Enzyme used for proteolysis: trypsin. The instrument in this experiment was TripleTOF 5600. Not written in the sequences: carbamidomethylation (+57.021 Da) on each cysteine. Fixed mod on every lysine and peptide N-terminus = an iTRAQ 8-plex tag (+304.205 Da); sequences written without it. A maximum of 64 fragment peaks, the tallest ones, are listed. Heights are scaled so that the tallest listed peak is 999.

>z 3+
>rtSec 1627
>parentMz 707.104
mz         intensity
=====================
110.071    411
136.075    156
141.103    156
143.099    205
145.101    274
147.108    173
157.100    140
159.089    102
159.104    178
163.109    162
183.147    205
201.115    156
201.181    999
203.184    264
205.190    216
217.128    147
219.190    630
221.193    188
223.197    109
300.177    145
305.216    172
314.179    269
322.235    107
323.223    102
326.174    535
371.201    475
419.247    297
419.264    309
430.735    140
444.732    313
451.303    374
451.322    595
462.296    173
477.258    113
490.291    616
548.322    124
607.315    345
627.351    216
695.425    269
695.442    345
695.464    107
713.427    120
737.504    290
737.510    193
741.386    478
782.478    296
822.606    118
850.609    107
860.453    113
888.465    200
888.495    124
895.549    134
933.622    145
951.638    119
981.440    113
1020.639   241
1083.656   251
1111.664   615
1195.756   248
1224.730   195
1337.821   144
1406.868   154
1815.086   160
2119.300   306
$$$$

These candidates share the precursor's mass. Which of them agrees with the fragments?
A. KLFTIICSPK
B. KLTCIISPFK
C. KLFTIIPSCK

B; KLTCIISPFK. The counts of b and y ions that match are 3 for A, 9 for B and 3 for C.

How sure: very high
Ion assignments:
* 1111.664 = b4+
* 451.322 = y1+
* 695.442 = y3+
* 2119.300 = parent+
* 782.478 = y4+
* 737.510 = b1+
* 1406.868 = b7-H2O+
* 933.622 = b3-H2O+
* 1337.821 = b6+
* 895.549 = y5+
* 951.638 = b3+
* 822.606 = a2+
* 850.609 = b2+